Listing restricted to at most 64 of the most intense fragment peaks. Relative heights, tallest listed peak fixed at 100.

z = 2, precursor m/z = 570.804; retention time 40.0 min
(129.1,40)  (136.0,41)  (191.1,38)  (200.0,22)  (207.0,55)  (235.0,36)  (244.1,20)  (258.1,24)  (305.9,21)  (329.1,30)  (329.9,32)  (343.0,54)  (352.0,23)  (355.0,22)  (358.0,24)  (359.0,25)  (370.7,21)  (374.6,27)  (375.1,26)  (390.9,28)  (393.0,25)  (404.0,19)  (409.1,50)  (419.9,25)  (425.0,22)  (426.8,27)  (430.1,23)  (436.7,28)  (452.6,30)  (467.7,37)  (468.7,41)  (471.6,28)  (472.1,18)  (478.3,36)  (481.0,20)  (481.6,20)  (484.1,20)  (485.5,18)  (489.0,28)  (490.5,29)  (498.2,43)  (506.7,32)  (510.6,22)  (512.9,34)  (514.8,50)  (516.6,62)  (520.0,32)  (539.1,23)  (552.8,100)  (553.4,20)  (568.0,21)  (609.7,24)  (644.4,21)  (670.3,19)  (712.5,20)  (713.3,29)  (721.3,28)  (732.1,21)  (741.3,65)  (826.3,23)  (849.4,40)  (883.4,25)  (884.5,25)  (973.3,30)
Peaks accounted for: y2 +PK (244.1), y3 +N (358.0), y6 +LQA (670.3), y7 +A (741.3), y9 +AA (883.4), y10(2+) +E (506.7), b3 +GAE (258.1), b4 +A (329.1), b2 or y1-H2O (129.1)
Proposed peptides:
1. GAEAAALQANPK: 0.90
Monoisotopic mass: 1139.5935 Da; Matched intensity: 14%; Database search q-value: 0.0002; Measured neutral mass: 1139.593 Da

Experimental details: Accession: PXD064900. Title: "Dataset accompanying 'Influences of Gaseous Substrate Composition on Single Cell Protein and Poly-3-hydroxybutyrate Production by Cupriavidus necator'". Sample origin: Cupriavidus necator H16. Sample details: strain: H16 (ATCC 17699); material: cell pellet; medium: defined minimal medium DSM 55 modified. For digestion, trypsin was used. The experiment used Orbitrap Fusion Lumos as its mass spectrometer. Low-resolution MS/MS; allow 0.5 m/z on fragment masses.